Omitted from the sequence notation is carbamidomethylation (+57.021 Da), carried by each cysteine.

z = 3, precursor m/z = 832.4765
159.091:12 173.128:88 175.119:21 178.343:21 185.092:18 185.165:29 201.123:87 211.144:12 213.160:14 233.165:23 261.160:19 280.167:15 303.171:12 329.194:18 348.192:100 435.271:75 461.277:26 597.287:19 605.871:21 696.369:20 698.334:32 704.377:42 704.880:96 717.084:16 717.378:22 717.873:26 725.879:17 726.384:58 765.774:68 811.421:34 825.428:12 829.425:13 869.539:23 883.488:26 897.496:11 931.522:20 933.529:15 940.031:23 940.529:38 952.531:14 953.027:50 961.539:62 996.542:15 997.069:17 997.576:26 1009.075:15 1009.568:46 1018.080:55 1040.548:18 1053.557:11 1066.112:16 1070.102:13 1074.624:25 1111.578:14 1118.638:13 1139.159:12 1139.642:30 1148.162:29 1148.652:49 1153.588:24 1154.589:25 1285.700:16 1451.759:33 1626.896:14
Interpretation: TVFIIGATNRPDIIDSALLRPGR [0.90]
Modifications: none
Formula: C111H187N33O32
Calculated monoisotopic mass: 2494.4020 Da
Mass error: +2.3 ppm
Intensity explained: 56%
Bond coverage: 9 of 22
Measured neutral mass: 2494.408 Da
Assigned peaks:
175.119: y1
329.194: y3
869.539: y8
435.271: y8++
605.871: y11++
897.496: y16++
961.539: y18++
1018.080: y19++
1074.624: y20++
1148.162: y21++
765.774: y21+++
201.123: b2
348.192: b3
461.277: b4
1285.700: b12
1626.896: b15
952.531: y18-H2O++
953.027: y18-NH3++
1009.075: y19-H2O++
1009.568: y19-NH3++
1066.112: y20-NH3++
1139.159: y21-H2O++
1139.642: y21-NH3++
940.529: b18-H2O++
997.069: b19-H2O++
173.128: a2
233.165: internal-FI-CO
261.160: internal-FI
997.576: b19-H2O++ M+1

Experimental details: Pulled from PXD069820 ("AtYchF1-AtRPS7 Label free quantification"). Species: Arabidopsis thaliana. Total protein from 11-day-old whole seedlings, chloroform-methanol precipitation, urea lysis, DTT/iodoacetamide, overnight tryptic digestion, C18 desalting; label-free LC-MS/MS on an Orbitrap Fusion Lumos. Recorded for this sample: material: whole seedlings; time: 11 days old. The peptides result from digestion with trypsin. MS2 spectra: HCD, acquired on Orbitrap Fusion Lumos.